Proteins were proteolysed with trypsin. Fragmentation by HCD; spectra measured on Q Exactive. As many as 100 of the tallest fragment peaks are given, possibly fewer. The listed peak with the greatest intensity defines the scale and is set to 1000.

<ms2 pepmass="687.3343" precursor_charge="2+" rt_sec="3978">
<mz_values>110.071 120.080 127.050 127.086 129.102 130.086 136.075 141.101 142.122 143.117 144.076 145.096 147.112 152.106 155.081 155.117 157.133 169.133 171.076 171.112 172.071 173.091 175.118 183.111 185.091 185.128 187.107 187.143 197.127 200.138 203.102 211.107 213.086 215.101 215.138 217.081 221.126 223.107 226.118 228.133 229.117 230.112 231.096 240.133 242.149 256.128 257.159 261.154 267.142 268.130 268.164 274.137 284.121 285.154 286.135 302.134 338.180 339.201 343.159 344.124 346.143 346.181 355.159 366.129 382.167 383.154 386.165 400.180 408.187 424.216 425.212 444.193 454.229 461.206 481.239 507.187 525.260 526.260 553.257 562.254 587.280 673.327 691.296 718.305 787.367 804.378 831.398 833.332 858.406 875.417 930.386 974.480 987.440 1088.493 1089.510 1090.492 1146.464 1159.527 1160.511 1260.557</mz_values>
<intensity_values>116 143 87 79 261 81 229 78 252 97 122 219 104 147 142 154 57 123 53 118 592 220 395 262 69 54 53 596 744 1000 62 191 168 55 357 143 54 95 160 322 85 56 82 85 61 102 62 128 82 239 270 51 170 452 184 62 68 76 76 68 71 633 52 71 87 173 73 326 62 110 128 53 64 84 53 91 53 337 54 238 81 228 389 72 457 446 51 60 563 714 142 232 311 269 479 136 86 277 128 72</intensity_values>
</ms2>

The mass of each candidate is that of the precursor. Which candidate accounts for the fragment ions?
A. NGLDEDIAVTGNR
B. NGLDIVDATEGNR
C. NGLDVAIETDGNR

Answer: C
Looking at matched b and y ions, we get 7 for A, 7 for B and 12 for C.

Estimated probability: 99%
Assigned peaks:
y1 +R 175.118
y3 +GN 346.181
y4 +D 461.206
y5 +T 562.254
y6 +E 691.296
y7 +I 804.378
y8 +A 875.417
y9 +V 974.480
y10 +D 1089.510
b2 +NG 172.071
b3 +L 285.154
b4 +D 400.180
b3-H2O 267.142
b3-NH3 268.130
b4-H2O 382.167
b4-NH3 383.154
b5-H2O 481.239
b6-NH3 553.257
a2 144.076
a3 257.159
internal GLD 286.135